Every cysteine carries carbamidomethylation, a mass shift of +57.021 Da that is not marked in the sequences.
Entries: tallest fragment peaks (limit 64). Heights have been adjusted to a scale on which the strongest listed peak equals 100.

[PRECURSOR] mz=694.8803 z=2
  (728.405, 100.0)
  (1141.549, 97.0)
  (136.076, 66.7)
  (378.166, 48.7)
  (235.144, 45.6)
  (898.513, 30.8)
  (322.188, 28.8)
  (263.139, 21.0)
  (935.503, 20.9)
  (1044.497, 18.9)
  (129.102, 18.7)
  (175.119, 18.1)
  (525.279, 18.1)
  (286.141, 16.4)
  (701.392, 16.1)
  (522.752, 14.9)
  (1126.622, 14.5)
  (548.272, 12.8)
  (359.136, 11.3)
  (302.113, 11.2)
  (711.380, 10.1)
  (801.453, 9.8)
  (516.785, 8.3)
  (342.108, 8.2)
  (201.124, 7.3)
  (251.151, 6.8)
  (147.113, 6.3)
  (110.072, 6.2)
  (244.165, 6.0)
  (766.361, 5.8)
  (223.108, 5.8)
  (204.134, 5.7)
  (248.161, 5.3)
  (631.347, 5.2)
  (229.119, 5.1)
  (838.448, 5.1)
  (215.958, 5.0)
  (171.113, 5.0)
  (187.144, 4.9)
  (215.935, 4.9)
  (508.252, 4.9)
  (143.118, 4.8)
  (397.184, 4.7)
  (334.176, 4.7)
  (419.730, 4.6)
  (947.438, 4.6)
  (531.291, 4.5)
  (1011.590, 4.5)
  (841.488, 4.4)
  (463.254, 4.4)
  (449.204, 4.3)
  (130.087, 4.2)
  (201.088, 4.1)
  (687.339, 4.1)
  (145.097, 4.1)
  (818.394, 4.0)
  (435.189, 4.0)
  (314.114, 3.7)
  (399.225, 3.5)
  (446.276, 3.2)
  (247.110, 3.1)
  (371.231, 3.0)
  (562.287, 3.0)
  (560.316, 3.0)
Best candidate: YVDIGIPANNKGK
How sure: 99%
Elemental formula: C62H101N17O19; Precursor error: +0.1 ppm; Share of listed intensity explained: 55%; Backbone bonds with an ion: 10 of 12; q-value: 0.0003; Measured neutral mass: 1387.746 Da
What each peak is: 147.113 (y1); 204.134 (y2); 446.276 (y4); 560.316 (y5); 631.347 (y6); 728.405 (y7); 841.488 (y8); 898.513 (y9); 1011.590 (y10); 1126.622 (y11); 263.139 (b2); 378.166 (b3); 548.272 (b5); 129.102 (y1-H2O); 130.087 (y1-NH3); 711.380 (y7-NH3); 235.144 (a2); 143.118 (IG-CO internal); 171.113 (IG internal); 201.124 (DI-CO internal); 229.119 (DI internal); 286.141 (DIG internal); 397.184 (PANN internal); 399.225 (DIGI internal); 525.279 (PANNK internal); 136.076 (immonium Y)

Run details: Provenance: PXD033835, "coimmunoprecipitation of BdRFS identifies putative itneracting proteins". The specimen is from Brachypodium distachyon. Conditions of this sample: material: leaf; health: healthy; extract: co-immunoprecipitation eluate, in-gel trypsin digest. The digest was prepared with trypsin. Data were collected on Q Exactive HF. Fragments with a clear isotope pattern were recalculated as singly charged ions.